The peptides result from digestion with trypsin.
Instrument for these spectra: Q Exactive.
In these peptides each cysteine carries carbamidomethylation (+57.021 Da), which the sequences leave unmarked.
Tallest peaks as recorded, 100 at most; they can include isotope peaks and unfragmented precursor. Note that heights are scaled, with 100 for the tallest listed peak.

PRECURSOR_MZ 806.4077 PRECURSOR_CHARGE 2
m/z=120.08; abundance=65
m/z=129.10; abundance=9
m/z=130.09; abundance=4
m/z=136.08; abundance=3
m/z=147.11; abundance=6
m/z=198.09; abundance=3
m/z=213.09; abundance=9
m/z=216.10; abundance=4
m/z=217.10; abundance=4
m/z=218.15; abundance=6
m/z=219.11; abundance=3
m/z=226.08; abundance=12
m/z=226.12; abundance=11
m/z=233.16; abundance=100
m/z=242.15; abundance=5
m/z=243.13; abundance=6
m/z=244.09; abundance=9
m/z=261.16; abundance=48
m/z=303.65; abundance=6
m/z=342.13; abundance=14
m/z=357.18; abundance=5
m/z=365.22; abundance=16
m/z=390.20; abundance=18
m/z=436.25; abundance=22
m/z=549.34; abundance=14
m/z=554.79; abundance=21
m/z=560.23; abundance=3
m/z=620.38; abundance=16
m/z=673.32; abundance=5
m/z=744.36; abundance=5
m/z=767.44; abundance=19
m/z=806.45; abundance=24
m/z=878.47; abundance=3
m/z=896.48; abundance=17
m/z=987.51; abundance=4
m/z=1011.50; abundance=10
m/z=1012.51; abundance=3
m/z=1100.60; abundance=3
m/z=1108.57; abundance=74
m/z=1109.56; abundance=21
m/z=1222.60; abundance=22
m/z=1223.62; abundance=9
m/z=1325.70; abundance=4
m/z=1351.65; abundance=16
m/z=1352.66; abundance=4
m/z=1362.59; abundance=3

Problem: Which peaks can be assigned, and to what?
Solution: 147.11 y1 | 218.15 y2 | 365.22 y3 | 436.25 y4 | 549.34 y5 | 620.38 y6 | 767.44 y7 | 896.48 y8 | 1108.57 y10 | 554.79 y10^2 | 1222.60 y11 | 1351.65 y12 | 261.16 b2 | 390.20 b3 | 129.10 y1-H2O | 130.09 y1-NH3 | 878.47 y8-H2O | 233.16 a2 | 213.09 internal PD | 216.10 internal EN-CO | 219.11 internal FA | 226.08 internal EN-H2O | 243.13 internal LE | 244.09 internal EN | 342.13 internal PDE | 357.18 internal LEN | 560.23 internal PDEFA | 673.32 internal PDEFAL | 120.08 immonium F | 1109.56 y10 isotope | 1223.62 y11 isotope | 1352.66 y12 isotope

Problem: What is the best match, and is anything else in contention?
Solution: FLENPDEFALAFAK (prob. 0.99)

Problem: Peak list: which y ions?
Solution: y1, y2, y3, y4, y5, y6, y7, y8, y10, y11 and y12.

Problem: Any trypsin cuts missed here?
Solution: No.

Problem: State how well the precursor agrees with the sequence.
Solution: The m/z should be 806.4063 in theory, so the error is +1.7 ppm.